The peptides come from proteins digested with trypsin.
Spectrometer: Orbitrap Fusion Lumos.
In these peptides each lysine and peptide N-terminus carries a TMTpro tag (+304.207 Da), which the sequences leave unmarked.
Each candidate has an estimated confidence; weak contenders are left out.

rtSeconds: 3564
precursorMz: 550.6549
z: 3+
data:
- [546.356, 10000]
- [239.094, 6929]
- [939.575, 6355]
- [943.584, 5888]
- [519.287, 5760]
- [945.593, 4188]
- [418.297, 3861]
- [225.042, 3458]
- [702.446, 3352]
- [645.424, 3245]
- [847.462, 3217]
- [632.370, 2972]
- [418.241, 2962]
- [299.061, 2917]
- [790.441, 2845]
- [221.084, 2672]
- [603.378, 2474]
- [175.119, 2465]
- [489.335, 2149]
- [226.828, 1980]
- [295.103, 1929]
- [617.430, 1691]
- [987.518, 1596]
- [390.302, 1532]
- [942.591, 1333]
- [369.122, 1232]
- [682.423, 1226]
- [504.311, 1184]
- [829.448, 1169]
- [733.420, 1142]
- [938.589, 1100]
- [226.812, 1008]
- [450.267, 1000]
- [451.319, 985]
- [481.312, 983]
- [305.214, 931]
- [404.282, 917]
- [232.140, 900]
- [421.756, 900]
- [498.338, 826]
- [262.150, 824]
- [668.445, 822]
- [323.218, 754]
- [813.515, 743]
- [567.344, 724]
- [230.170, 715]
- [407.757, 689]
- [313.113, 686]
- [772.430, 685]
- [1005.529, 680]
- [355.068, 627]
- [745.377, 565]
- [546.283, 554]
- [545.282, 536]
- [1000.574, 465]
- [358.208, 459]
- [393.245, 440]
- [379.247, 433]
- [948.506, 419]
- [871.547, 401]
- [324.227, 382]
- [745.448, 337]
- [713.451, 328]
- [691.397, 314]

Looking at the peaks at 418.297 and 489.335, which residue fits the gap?
Taking the difference yields 71.038, in agreement with alanine (A), residue mass 71.037.

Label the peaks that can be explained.
* 175.12 = y1+
* 262.15 = y2+
* 305.21 = whole tag
* 358.21 = y7-H2O++
* 390.30 = a1+
* 418.24 = y4+
* 418.30 = b1+
* 489.34 = b2+
* 519.29 = y5+
* 546.36 = b3+
* 617.43 = a4+
* 632.37 = y6+
* 645.42 = b4+
* 702.45 = b5+
* 733.42 = y7+
* 772.43 = y8-H2O+
* 790.44 = y8+
* 829.45 = y9-H2O+
* 847.46 = y9+
* 948.51 = y10+
* 987.52 = y11-H2O+
* 1000.57 = b9-H2O+
* 1005.53 = y11+

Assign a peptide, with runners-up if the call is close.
{"IAGVGTGGTLTGVSR": 0.99}

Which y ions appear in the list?
y1, y2, y4, y5, y6, y7, y8, y9, y10 and y11.